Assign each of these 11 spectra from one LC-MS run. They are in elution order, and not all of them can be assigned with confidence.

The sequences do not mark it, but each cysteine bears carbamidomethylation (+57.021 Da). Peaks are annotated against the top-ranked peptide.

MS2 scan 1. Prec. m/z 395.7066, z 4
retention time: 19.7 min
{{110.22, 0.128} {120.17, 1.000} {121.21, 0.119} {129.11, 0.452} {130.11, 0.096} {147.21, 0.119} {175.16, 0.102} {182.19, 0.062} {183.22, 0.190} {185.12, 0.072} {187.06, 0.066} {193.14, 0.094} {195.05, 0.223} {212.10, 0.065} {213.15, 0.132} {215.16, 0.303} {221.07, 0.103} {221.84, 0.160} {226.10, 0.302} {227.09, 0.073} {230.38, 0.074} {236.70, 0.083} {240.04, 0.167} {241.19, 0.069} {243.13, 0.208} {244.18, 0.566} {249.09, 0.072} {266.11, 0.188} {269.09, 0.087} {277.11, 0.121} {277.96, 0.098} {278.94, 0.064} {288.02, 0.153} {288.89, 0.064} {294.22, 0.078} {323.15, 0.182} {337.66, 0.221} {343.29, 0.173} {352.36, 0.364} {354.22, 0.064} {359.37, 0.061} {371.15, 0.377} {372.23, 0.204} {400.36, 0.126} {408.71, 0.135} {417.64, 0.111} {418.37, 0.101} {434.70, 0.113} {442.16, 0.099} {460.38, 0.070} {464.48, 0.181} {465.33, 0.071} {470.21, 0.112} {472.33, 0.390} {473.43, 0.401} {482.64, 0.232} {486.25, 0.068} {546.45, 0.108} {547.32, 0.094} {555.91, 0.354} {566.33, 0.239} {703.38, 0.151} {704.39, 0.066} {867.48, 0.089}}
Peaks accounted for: [(147.21, "y1"), (244.18, "y2"), (372.23, "y3"), (566.33, "y5"), (703.38, "y6"), (352.36, "y6^2"), (417.64, "y7^2"), (555.91, "y9^2"), (243.13, "b2"), (371.15, "b3"), (470.21, "b4"), (129.11, "y1-H2O"), (226.10, "y2-H2O"), (215.16, "a2"), (343.29, "a3 or y6-H2O^2"), (120.17, "immonium F"), (704.39, "y6 M+1")]
Sequence: LEQVFEMHGHKPK (99%)

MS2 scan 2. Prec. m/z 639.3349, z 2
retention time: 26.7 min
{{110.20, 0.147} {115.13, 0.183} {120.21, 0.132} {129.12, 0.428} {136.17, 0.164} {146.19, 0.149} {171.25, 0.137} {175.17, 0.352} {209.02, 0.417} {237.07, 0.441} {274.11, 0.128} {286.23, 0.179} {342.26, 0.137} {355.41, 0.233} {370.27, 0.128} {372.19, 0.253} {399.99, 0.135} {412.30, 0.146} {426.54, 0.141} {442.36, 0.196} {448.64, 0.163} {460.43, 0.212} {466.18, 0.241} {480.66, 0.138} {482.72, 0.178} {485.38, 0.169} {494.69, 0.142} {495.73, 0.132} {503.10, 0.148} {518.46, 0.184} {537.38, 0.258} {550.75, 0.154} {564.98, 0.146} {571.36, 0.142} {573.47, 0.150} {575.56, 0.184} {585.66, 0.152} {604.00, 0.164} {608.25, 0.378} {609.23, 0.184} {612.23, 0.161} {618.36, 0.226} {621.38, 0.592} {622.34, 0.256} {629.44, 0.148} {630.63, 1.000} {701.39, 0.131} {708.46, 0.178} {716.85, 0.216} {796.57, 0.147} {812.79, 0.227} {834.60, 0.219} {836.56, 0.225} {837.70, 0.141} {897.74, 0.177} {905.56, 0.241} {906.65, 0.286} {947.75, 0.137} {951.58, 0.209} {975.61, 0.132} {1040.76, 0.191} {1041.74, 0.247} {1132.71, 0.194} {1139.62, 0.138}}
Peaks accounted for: [(175.17, "y1"), (537.38, "y5"), (608.25, "y6"), (836.56, "y8"), (951.58, "y9"), (171.25, "b2"), (442.36, "b4"), (571.36, "b5"), (975.61, "b9"), (286.23, "y3-NH3"), (630.63, "p-H2O^2"), (136.17, "immonium Y"), (609.23, "y6 M+1"), (837.70, "y8 M+1")]
Sequence: LGRDEVAAYGAR (99%)

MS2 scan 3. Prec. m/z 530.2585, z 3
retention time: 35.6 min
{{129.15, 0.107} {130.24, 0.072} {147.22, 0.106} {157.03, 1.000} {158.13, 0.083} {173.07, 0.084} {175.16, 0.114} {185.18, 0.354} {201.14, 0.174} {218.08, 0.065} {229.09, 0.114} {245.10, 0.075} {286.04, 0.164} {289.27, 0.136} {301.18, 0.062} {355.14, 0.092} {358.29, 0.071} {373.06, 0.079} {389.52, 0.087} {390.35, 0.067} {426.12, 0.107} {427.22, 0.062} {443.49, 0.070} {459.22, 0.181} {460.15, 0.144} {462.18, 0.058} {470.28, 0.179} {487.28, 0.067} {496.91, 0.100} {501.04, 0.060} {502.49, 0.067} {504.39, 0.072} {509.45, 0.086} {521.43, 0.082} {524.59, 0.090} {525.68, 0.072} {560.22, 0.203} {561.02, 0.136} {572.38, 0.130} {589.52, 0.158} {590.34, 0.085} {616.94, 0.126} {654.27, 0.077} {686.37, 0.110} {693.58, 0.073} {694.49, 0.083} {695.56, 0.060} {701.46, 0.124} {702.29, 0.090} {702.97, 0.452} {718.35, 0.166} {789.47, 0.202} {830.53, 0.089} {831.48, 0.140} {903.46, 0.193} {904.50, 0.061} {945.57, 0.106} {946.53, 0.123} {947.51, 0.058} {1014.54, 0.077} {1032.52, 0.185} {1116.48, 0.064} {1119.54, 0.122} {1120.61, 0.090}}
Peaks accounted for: [(147.22, "y1"), (218.08, "y2"), (289.27, "y3"), (718.35, "y6"), (789.47, "y7"), (903.46, "y8"), (1032.52, "y9"), (1119.54, "y10"), (560.22, "y10^2"), (616.94, "y11^2"), (702.97, "y13^2"), (185.18, "b2"), (470.28, "b5"), (129.15, "y1-H2O"), (201.14, "y2-NH3"), (1014.54, "y9-H2O"), (157.03, "a2"), (686.37, "b7 or b13^2"), (524.59, "p-H2O^3"), (904.50, "y8 M+1"), (1120.61, "y10 M+1")]
Sequence: ALGDLSENAEYHAAK (99%)

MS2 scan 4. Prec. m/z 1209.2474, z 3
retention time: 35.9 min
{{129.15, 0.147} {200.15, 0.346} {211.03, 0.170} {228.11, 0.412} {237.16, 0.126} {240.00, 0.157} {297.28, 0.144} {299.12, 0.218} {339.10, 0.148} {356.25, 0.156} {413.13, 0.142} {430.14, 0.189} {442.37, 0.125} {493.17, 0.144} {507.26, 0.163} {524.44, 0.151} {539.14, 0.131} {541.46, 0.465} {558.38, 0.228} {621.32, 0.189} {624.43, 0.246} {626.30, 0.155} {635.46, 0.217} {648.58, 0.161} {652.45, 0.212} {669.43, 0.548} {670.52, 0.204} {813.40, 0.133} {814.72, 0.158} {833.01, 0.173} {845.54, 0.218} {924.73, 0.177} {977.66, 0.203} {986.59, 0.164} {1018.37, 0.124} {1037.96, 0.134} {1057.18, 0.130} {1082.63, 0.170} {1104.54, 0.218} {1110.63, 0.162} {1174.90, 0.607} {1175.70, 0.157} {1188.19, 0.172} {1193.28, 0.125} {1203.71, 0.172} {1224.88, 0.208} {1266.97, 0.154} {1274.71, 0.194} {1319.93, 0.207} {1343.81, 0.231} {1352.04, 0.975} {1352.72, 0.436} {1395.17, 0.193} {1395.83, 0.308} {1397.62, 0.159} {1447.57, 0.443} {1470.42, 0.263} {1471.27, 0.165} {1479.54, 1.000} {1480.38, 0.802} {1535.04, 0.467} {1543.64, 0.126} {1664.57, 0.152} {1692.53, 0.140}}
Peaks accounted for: [(493.17, "y5"), (621.32, "y6"), (977.66, "y10"), (1110.63, "y23^2"), (1174.90, "y25^2"), (1274.71, "y27^2"), (1352.04, "y29^2"), (1395.17, "y30^2"), (1479.54, "y32^2"), (986.59, "y32^3"), (1543.64, "y33^2"), (1664.57, "y36^2"), (228.11, "b2"), (299.12, "b3"), (356.25, "b4"), (413.13, "b5"), (541.46, "b6"), (669.43, "b7"), (129.15, "y1-H2O"), (1470.42, "y32-H2O^2"), (652.45, "b7-NH3"), (200.15, "a2 or y2-H2O"), (924.73, "b10 or y30-H2O^3"), (1203.71, "p-H2O^3"), (670.52, "b7 M+1")]
Sequence: NLAGGQQPASPGTVGAM[Oxidation]NNVGAGQGVGNKPGSDQTSSAK (90%)

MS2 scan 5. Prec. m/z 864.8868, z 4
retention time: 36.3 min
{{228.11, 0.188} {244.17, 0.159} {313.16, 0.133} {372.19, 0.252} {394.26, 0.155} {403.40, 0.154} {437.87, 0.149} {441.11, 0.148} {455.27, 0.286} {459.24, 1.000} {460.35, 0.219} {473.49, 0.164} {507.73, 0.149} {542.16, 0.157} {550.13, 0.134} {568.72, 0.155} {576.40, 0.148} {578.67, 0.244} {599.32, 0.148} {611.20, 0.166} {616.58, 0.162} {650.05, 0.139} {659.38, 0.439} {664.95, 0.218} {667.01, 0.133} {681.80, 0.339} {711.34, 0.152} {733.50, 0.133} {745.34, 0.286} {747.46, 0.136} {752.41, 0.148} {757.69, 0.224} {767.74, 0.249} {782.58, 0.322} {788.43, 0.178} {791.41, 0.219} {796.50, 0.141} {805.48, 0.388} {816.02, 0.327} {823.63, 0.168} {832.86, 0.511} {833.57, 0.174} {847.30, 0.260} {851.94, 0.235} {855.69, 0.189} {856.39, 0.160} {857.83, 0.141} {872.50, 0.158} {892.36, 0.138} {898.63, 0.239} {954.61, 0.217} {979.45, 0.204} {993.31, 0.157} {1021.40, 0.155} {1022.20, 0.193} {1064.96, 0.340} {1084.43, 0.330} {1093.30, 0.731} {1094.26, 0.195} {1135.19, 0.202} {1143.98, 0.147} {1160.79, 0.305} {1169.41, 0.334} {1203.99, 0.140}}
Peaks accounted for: [(459.24, "y4"), (659.38, "y6"), (681.80, "y13^2"), (782.58, "y15^2"), (832.86, "y16^2"), (898.63, "y17^2"), (1064.96, "y21^2"), (1093.30, "y22^2"), (1143.98, "y23^2"), (752.41, "b9"), (1084.43, "b13"), (892.36, "b11-H2O"), (979.45, "b12-H2O"), (460.35, "y4 M+1")]
Sequence: SGSGTTSSSASSSSTGSGSTMTTTGDGDCVVTVPSKK (90%)

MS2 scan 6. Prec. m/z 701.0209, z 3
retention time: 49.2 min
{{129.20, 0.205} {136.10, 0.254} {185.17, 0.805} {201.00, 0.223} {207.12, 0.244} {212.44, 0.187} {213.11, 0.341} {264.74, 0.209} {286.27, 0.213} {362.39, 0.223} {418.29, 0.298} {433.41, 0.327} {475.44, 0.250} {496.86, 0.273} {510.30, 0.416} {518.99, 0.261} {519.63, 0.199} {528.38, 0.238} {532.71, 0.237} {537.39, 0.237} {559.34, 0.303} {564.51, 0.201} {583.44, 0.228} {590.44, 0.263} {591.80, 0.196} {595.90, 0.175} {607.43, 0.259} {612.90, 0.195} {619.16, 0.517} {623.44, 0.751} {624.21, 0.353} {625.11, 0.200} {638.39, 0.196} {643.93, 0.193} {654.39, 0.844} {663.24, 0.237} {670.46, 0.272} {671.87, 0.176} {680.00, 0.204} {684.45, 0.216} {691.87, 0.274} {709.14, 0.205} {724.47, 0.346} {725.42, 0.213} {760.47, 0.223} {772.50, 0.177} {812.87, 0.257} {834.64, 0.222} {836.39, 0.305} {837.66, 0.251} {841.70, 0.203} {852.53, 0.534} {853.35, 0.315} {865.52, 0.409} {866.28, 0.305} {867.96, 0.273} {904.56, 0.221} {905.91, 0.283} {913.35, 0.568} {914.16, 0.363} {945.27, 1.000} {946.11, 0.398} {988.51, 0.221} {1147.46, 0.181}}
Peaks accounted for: [(623.44, "y5"), (724.47, "y6"), (852.53, "y7"), (867.96, "y15^2"), (945.27, "y17^2"), (638.39, "b6"), (185.17, "a2"), (725.42, "y6 M+1"), (853.35, "y7 M+1")]
Sequence: VIPGDRLDPNTAQTPGM[Oxidation]FR (85%)

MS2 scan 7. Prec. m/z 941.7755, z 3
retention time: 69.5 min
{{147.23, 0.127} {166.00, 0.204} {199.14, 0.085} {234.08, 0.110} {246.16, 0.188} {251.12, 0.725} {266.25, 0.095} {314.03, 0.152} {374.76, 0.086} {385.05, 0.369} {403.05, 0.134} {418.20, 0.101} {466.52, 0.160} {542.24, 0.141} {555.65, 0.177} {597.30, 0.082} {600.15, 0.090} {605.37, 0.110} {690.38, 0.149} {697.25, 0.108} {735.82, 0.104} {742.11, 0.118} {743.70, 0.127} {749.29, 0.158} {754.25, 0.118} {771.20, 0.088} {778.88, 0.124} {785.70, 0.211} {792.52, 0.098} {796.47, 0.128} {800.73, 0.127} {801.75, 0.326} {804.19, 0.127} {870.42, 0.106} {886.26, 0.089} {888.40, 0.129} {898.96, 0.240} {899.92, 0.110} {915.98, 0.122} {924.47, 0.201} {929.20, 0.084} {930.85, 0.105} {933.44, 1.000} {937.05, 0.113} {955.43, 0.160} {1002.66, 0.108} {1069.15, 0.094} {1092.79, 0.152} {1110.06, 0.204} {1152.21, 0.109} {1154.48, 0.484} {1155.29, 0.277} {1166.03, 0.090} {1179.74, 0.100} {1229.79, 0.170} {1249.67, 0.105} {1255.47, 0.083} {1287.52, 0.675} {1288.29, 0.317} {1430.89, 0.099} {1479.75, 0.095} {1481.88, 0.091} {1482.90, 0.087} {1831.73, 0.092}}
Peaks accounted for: [(147.23, "y1"), (246.16, "y2"), (466.52, "y4"), (555.65, "y9^2"), (1481.88, "y13"), (1110.06, "y19^2"), (1287.52, "y22^2"), (251.12, "b2"), (605.37, "b5"), (1255.47, "b10"), (1179.74, "b20^2"), (1229.79, "y21-H2O^2"), (1482.90, "y13 M+1")]
Sequence: IHPEQGEYWDSPSSTMVHLYGYVK (90%)

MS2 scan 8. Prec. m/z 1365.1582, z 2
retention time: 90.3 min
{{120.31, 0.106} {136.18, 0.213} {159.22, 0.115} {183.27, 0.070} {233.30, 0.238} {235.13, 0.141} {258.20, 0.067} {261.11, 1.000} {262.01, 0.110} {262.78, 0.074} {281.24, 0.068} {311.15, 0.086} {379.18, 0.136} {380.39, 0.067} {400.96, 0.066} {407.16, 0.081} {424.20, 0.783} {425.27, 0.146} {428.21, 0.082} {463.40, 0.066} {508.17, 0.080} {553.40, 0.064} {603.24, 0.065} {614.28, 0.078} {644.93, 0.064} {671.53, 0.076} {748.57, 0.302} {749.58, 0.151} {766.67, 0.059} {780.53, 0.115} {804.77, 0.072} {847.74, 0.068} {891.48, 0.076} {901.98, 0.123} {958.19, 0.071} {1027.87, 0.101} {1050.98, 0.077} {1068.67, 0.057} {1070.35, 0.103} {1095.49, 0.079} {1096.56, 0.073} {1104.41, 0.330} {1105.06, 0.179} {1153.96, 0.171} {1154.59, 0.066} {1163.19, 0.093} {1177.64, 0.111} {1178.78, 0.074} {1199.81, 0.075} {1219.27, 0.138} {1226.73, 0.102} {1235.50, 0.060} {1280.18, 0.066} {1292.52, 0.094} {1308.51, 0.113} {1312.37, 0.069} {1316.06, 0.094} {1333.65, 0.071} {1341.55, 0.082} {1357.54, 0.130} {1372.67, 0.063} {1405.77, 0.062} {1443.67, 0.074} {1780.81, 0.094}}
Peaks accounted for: [(748.57, "y6"), (1177.64, "y9"), (1405.77, "y11"), (1104.41, "y18^2"), (1153.96, "y19^2"), (1308.51, "y21^2"), (261.11, "b2"), (424.20, "b3"), (258.20, "y2-NH3"), (407.16, "b3-NH3"), (233.30, "a2"), (120.31, "immonium F"), (136.18, "immonium Y"), (159.22, "immonium W"), (425.27, "b3 M+1"), (749.58, "y6 M+1"), (1178.78, "y9 M+1")]
Sequence: LFYVPSNEWGMDLWNEPVNYKK (45%); else LFYVPSNEWGMDIWNEPVNYKK (45%)
These differ only by I and L, which have the same mass.

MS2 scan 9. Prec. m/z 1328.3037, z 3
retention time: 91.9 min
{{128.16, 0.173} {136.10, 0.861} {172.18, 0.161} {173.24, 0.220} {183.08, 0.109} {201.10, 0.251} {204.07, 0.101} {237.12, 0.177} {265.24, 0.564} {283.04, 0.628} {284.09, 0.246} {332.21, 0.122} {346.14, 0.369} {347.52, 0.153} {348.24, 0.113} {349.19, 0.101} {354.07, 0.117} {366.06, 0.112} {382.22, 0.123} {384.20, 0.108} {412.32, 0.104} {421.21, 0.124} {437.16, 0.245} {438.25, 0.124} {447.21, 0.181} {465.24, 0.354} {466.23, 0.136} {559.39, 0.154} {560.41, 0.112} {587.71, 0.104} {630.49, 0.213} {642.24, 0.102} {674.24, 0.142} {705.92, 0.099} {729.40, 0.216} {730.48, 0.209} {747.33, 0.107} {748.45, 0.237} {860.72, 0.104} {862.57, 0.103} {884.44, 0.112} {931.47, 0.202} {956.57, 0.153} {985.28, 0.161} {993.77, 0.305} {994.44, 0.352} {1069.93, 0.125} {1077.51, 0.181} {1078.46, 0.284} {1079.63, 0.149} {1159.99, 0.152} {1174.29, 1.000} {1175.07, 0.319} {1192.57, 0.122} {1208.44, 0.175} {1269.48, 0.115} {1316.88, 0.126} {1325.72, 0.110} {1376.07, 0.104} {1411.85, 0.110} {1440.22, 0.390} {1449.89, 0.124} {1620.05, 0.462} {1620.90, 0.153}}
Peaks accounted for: [(204.07, "y2"), (332.21, "y3"), (559.39, "y5"), (674.24, "y6"), (931.47, "y8"), (993.77, "y19^2"), (1077.51, "y21^2"), (201.10, "b2"), (465.24, "b4"), (747.33, "b7"), (183.08, "b2-H2O"), (346.14, "b3-H2O"), (447.21, "b4-H2O"), (729.40, "b7-H2O"), (173.24, "a2"), (437.16, "a4"), (136.10, "immonium Y"), (466.23, "b4 M+1")]
Sequence: VTYTPGQPYVGATLSMYPAPGSHGGMGNFIAWDNLQGK (90%)

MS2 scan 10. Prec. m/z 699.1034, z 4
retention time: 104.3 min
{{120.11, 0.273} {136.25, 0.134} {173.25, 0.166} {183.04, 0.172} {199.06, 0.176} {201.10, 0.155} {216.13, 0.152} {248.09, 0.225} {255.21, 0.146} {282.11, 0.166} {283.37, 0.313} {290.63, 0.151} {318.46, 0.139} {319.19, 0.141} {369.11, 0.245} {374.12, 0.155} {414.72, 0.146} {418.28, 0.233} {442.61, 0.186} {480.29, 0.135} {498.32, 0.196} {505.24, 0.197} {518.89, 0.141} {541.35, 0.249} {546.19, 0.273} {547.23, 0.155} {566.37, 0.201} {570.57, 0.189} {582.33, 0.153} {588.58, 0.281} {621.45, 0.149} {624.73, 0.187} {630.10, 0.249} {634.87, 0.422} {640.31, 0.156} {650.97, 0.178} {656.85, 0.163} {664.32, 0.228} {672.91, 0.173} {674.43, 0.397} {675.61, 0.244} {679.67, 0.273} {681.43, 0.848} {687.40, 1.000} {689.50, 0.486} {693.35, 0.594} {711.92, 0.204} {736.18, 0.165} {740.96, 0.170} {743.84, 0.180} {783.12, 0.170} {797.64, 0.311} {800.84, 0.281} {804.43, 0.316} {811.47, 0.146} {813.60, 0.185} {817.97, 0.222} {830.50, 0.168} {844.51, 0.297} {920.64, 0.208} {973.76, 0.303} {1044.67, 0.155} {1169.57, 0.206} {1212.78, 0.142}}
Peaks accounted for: [(248.09, "y2"), (319.19, "y3"), (418.28, "y4"), (546.19, "y5"), (674.43, "y6"), (844.51, "y8"), (973.76, "y9"), (1044.67, "y10"), (183.04, "b2"), (282.11, "b3"), (369.11, "b4"), (498.32, "b5"), (480.29, "b9^2 or b5-H2O"), (120.11, "immonium F"), (136.25, "immonium Y")]
Sequence: [Gln->pyro-Glu]-QAVSEIYKGDEFASQLAEGLQQVATK (99%)

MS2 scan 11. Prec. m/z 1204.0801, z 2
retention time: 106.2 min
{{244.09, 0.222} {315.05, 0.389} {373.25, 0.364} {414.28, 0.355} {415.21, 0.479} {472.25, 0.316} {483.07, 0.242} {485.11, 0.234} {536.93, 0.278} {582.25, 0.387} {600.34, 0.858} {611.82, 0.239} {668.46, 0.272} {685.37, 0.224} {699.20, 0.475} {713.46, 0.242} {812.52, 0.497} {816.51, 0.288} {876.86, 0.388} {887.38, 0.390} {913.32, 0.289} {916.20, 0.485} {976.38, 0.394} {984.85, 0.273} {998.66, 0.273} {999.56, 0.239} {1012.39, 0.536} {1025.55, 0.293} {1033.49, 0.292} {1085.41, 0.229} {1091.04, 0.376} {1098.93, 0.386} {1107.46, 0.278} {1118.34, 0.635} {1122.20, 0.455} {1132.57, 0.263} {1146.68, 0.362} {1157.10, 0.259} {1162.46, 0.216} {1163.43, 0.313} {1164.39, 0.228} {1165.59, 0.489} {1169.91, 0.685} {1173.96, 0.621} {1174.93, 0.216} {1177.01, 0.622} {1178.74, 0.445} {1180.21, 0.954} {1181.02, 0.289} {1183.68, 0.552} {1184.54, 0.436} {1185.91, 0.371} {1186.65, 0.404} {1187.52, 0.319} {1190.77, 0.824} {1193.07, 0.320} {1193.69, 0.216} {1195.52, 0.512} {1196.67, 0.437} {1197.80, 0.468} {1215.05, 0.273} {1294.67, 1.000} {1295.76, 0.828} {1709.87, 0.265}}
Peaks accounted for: [(816.51, "y9"), (887.38, "y10"), (1197.80, "y12"), (1294.67, "y13"), (1033.49, "y19^2"), (414.28, "b5"), (600.34, "b6"), (699.20, "b7"), (812.52, "b8"), (998.66, "b9"), (582.25, "b6-H2O"), (1085.41, "a10"), (1195.52, "p-H2O^2"), (1295.76, "y13 M+1")]
Sequence: GAVDAWVIWDPYFAAAEAGGNAR (90%)

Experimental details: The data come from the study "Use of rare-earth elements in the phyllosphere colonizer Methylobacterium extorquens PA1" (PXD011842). The biological source of the sample is Methylorubrum extorquens PA1. Sample details: strain: PA1; material: bacterial cells; setting: in planta (Arabidopsis thaliana phyllosphere). The protease here was trypsin. Run on Orbitrap Fusion, fragmented with HCD. Fragment m/z values are accurate only to about 0.5.